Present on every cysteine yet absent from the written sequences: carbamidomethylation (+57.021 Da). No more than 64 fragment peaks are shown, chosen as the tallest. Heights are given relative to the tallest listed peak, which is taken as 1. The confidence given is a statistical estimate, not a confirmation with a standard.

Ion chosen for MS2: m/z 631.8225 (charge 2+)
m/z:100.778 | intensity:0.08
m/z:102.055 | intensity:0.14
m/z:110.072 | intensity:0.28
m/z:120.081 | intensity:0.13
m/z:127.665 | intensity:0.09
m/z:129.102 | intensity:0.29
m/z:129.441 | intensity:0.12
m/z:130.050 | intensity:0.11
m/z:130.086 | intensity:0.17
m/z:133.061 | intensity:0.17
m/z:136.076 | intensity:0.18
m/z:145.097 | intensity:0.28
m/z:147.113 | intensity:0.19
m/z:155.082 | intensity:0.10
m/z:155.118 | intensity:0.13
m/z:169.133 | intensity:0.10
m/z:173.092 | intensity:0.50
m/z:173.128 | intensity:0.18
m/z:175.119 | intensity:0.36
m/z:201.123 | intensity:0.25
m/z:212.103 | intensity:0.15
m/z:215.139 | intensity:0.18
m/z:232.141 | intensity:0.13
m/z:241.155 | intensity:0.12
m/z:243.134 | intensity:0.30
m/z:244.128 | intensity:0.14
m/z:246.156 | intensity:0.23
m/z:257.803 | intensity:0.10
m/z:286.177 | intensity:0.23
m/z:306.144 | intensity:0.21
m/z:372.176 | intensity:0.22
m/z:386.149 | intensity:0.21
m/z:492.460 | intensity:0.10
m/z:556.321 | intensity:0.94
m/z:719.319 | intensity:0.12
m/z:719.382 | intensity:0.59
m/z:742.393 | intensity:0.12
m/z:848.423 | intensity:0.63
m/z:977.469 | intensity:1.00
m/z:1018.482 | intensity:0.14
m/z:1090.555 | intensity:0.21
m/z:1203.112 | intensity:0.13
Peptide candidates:
* TAIEEYPVQGR | very high, 99%
Mods: none; Theoretical neutral mass: 1261.6303 Da; Precursor error: +0.1 ppm; Cleavages seen: 7 of 10; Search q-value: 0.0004; Measured neutral mass: 1261.630 Da
Fragment ions:
102.055  E immonium
136.076  Y immonium
145.097  a2
155.082  b2-18
173.092  b2
175.119  y1
215.139  int. IE-28
232.141  y2
243.134  int. IE
286.177  b3
372.176  int. IEE
556.321  y5
719.382  y6
848.423  y7
977.469  y8
1090.555  y9

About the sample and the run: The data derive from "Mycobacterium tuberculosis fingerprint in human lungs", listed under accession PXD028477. Species listed for the study: Homo sapiens and Mycobacterium tuberculosis H37Rv. Enzymatic digestion was performed using trypsin. Instrument = Q Exactive HF-X.